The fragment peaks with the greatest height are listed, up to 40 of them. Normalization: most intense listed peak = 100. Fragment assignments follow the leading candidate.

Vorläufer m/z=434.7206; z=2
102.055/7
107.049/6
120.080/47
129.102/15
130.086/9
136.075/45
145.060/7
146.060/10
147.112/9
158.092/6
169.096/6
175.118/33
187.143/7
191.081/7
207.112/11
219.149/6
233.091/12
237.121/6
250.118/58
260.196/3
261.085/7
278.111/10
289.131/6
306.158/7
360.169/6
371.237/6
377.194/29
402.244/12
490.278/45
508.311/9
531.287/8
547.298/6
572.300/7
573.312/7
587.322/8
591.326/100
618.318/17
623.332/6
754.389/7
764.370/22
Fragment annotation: Imm-Y at 136.075 | y1-NH3 at 158.092 | y1 at 175.118 | a2 at 250.118 | b2-NH3 at 261.085 | b2 at 278.111 | y2-NH3 at 289.131 | y2 at 306.158 | y3-NH3 at 360.169 | y3 at 377.194 | y4 at 490.278 | y5-H2O at 573.312 | y5 at 591.326 | y6 at 754.389
What it could be:
* NYTIAMR (high, 99%)
PTMs: none | Theoretical neutral mass: 867.4273 Da | Precursor mass error: -0.7 ppm | Matched intensity: 58% | Source protein: Ribosomal RNA large subunit methyltransferase K/L (rlmL, Q9KRZ5) | Location: 375-381 | Organism: Vibrio cholerae | Precursor neutral mass: 867.427 Da | Residues the ladder does not order: none

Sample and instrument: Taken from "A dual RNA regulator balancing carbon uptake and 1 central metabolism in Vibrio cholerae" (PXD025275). Organism: Vibrio cholerae O1 biovar El Tor str. N16961. Co-immunoprecipitation proteomics to identify proteins binding the small protein VcdP in Vibrio cholerae. Wild-type cells carrying an empty vector control or a SPA-tagged VcdP over-expression plasmid were pulled down with anti-FLAG antibody, in three replicates each. Sample details: material: cell lysate immunoprecipitate; genotype: wild type with SPA-tagged vcdP over-expression plasmid; treatment: anti-FLAG pull-down; medium: LB; time: mid-log phase. The digesting enzyme was trypsin. Acquisition details: instrument Q Exactive Plus, fragmentation HCD.